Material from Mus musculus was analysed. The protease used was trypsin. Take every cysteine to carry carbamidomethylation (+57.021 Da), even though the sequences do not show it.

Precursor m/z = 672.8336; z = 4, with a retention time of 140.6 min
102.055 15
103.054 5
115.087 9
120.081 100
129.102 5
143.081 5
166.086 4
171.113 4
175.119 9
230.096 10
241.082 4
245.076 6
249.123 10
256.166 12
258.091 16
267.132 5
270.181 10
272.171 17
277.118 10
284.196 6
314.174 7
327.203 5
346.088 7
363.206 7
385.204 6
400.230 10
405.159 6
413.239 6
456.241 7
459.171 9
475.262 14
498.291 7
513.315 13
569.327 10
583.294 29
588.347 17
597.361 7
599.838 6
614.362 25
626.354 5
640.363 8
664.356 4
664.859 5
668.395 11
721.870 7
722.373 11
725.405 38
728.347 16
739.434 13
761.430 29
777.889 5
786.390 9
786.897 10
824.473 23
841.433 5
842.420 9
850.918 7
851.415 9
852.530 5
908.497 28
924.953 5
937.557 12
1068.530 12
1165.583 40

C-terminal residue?
R = arginine.

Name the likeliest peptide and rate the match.
  VGIIDDDIFEEDENFLVHLSNVR | 99%

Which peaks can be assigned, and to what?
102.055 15 E immonium
103.054 5 unassigned
115.087 9 unassigned
120.081 100 F immonium
129.102 5 a2
143.081 5 unassigned
166.086 4 unassigned
171.113 4 unassigned
175.119 9 y1
230.096 10 unassigned
241.082 4 unassigned
245.076 6 unassigned
249.123 10 unassigned
256.166 12 unassigned
258.091 16 unassigned
267.132 5 unassigned
270.181 10 b3
272.171 17 unassigned
277.118 10 unassigned
284.196 6 int(GII)
314.174 7 unassigned
327.203 5 unassigned
346.088 7 int(DDD)
363.206 7 y6(2+)
385.204 6 unassigned
400.230 10 y10(3+)
405.159 6 unassigned
413.239 6 unassigned
456.241 7 unassigned
459.171 9 int(IDDD)
475.262 14 y4
498.291 7 b5
513.315 13 unassigned
569.327 10 unassigned
583.294 29 unassigned
588.347 17 y5
597.361 7 unassigned
599.838 6 y10(2+)
614.362 25 unassigned
626.354 5 unassigned
640.363 8 unassigned
664.356 4 y11(2+)
664.859 5 y11(2+) M+1
668.395 11 unassigned
721.870 7 y12(2+)
722.373 11 y12(2+) M+1
725.405 38 y6
728.347 16 b7
739.434 13 unassigned
761.430 29 unassigned
777.889 5 y13-NH3(2+)
786.390 9 y13(2+)
786.897 10 y13(2+) M+1
824.473 23 y7
841.433 5 b8
842.420 9 unassigned
850.918 7 y14(2+)
851.415 9 y14(2+) M+1
852.530 5 unassigned
908.497 28 unassigned
924.953 5 unassigned
937.557 12 y8
1068.530 12 unassigned
1165.583 40 unassigned
Probable co-eluting peptide: AALAELVALPCFFTLQPR [z=3] - b2 143.081, b3 256.166, y2 272.171, b4 327.203, y4 513.315, b6 569.327, y5 614.362, b7 668.395, b8 739.434, y6 761.430, y7 908.497, y8 1068.530, y9 1165.583